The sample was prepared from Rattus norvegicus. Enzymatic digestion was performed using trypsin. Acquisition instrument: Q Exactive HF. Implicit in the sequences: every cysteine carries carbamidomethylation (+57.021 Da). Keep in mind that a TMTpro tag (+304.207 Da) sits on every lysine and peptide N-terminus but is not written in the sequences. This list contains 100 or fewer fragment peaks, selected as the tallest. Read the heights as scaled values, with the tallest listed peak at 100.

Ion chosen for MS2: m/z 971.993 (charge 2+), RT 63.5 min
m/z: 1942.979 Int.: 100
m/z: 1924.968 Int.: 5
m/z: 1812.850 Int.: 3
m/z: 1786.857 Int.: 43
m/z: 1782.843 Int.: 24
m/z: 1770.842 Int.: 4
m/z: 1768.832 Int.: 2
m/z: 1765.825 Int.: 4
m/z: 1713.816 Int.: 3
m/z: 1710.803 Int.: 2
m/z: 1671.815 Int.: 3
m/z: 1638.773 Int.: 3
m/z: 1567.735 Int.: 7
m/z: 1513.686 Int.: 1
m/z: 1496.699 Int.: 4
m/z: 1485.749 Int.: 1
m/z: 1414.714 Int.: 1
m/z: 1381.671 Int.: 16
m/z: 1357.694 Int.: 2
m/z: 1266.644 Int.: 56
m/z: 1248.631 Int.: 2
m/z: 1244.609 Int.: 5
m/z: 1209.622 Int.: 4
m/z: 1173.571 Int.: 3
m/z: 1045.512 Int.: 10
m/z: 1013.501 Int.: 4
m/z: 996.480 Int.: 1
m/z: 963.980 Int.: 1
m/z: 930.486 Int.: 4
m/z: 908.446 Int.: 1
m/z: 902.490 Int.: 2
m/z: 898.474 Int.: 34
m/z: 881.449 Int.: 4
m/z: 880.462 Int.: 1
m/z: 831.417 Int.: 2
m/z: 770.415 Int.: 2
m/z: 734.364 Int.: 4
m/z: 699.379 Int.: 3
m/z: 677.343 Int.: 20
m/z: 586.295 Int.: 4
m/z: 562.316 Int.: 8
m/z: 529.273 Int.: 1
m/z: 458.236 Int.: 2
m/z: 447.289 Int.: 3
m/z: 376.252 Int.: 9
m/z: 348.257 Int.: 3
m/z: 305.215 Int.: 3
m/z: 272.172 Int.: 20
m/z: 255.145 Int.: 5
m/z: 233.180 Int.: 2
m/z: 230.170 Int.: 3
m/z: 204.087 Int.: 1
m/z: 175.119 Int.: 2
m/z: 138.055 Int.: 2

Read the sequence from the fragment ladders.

The neutral mass is 1941.971 Da for the 2+ precursor at m/z 971.993.

y ions in order from the C-terminus, measured from water plus a proton (19.018):
y1 175.119: +156.101 = R
y2 272.172: +97.053 = P
y ion 458.236: +186.064 = maybe W, or A + D, or E + G; order not shown
y ion 529.273: +71.037 = A
y ion 586.295: +57.022 = G
y ion 699.379: +113.084 = L/I
y ion 770.415: +71.036 = A
y ion 898.474: +128.059 = Q
y ion 1013.501: +115.027 = D
y ion 1209.622: +196.121 = maybe P + V; order not shown
y ion 1266.644: +57.022 = G
y ion 1381.671: +115.027 = D
y ion 1496.699: +115.028 = D
y ion 1567.735: +71.036 = A
How far from the last y ion to MH+? 375.24 = A with the terminal +304.21

Start at 1.007 (a proton) and follow the b series from the N-terminus:
b1 376.252: +375.245 = A with the terminal +304.21
b2 447.289: +71.037 = A
b3 562.316: +115.027 = D
b4 677.343: +115.027 = D
b5 734.364: +57.021 = G
b6 831.417: +97.053 = P
b7 930.486: +99.069 = V
b8 1045.512: +115.026 = D
b9 1173.571: +128.059 = Q
b10 1244.609: +71.038 = A
b11 1357.694: +113.085 = L/I
b12 1414.714: +57.020 = G
b13 1485.749: +71.035 = A
b ion 1671.815: +186.066 = maybe W, or A + D, or E + G; order not shown
From the end of the b ladder to the whole peptide (MH+, less water): 253.15 = maybe P + R; order not shown

What the steps support is AADDGPVDQALGA[gap 186.066]PR; they leave the rest open. L = Leu or Ile.

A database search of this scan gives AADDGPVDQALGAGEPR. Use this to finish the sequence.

186.066 = GE (calculated 186.064)
Calculated mass 1941.972 Da; observed 1941.971 Da.

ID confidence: 99%
Fragment annotation: 175.119: y1; 272.172: y2; 458.236: y4; 529.273: y5; 586.295: y6; 699.379: y7; 770.415: y8; 898.474: y9; 1013.501: y10; 1209.622: y12; 1266.644: y13; 1381.671: y14; 1496.699: y15; 1567.735: y16; 376.252: b1; 447.289: b2; 562.316: b3; 677.343: b4; 734.364: b5; 831.417: b6; 930.486: b7; 1045.512: b8; 1173.571: b9; 1244.609: b10; 1357.694: b11; 1414.714: b12; 1485.749: b13; 1671.815: b15; 255.145: y2-NH3; 880.462: y9-H2O; 881.449: y9-NH3; 996.480: y10-NH3; 1248.631: y13-H2O; 348.257: a1; 902.490: a7; 1942.979: prec; 305.215: whole tag